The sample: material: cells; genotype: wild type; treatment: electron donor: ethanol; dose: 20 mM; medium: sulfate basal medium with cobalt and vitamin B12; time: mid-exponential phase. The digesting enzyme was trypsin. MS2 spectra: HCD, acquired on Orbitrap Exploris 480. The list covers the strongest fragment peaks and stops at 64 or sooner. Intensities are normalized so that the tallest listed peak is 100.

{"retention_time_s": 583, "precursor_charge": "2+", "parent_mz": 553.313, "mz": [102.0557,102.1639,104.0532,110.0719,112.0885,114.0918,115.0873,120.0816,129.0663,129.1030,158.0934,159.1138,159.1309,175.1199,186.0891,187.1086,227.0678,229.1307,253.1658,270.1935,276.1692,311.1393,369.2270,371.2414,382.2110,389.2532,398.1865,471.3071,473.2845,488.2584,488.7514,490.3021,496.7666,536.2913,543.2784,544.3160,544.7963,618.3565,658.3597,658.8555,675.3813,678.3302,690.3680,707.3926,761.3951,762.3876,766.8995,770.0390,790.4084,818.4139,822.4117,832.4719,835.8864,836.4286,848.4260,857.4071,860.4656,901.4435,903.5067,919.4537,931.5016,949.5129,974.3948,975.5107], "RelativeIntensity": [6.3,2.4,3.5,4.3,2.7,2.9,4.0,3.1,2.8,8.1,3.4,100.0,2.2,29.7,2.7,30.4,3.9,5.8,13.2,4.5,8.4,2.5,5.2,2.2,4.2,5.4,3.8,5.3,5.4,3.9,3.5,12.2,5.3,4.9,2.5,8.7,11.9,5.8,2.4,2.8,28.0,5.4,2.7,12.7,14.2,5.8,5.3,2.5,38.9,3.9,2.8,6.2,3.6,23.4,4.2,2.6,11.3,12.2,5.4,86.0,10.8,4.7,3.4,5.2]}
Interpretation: LREYAGAVAR - almost certain
Elemental formula: C48H80N16O14; Calculated monoisotopic mass: 1104.6040 Da; Bonds covered: 8 of 9; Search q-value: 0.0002
Peak annotations:
175.1199: y1
836.4286: y8
761.3951: b7
253.1658: b2-NH3
707.3926: y7
544.7963: prec-NH3++
860.4656: b8
931.5016: b9
544.3160: y6
102.0557: immonium E
832.4719: a8
229.1307: y2-NH3
473.2845: y5
903.5067: a9
496.7666: y9++
975.5107: y9-NH3
270.1935: b2
382.2110: b3-NH3
818.4139: y8-H2O
488.2584: y9-NH3++
158.0934: y1-NH3
112.0885: immonium R-NH3
371.2414: a3
Another precursor seems to contribute: SVEDGQTITR, 2+, precursor 553.28. Ions: b2 187.1086, y2 276.1692, y3 389.2532, y4 490.3021, y5 618.3565, y6 675.3813, y7 790.4084, y8 919.4537